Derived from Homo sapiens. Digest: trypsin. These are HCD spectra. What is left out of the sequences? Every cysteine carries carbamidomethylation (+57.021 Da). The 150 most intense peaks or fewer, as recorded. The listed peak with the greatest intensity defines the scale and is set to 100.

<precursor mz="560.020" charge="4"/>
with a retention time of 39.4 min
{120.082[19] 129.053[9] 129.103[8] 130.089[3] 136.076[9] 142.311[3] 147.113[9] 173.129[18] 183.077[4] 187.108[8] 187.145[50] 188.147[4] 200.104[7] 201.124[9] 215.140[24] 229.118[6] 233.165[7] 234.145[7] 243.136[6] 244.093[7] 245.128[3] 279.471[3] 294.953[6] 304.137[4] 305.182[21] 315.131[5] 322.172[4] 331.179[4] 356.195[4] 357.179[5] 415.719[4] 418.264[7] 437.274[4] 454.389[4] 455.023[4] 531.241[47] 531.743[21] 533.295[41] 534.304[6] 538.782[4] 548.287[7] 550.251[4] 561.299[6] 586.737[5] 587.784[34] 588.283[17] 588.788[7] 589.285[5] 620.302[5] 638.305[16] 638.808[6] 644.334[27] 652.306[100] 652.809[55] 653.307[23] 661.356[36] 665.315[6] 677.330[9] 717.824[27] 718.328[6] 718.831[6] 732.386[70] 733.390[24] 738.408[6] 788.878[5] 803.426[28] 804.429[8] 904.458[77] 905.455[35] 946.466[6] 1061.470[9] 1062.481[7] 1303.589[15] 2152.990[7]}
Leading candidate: KHELM(ox)QYDLEMAAQDLASK, confident, 99%
Modifications: oxidation on M5 | Molecular formula: C95H153N25O33S2 | Matched intensity: 68% | Backbone bonds with an ion: 11 of 18 | Source protein: Sorting nexin-4 (SNX4, O95219) | Measured neutral mass: 2236.051 Da
Peak labels: 652.31 = b10^2 | 732.39 = y7 | 652.81 = b10^2 13C | 531.24 = b8^2 | 533.30 = y5 | 661.36 = y6 | 587.78 = b9^2 | 803.43 = y8 | 717.82 = b11^2 | 644.33 = y6-NH3 | 733.39 = y7 13C | 215.14 = int EL-CO | 653.31 = b10^2 13C2 | 531.74 = b8^2 13C | 305.18 = y3 | 588.28 = b9^2 13C | 638.31 = b5-NH3 | 1303.59 = b10 | 136.08 = imm Y | 201.12 = y4-NH3^2 | 1061.47 = b8 | 147.11 = y1 | 129.10 = y1-H2O | 804.43 = y8 13C | 244.09 = int QD | 588.79 = b9^2 13C2 | 200.10 = int AQ | 418.26 = y4 | 1062.48 = b8 13C | 234.15 = y2 | 718.33 = b11^2 13C | 718.83 = b11^2 13C2 | 243.14 = int EL | 229.12 = int DL | 589.29 = b9^2 13C3 | 357.18 = int QDL | 315.13 = int AQD | 322.17 = y6-H2O^2 | 331.18 = y6^2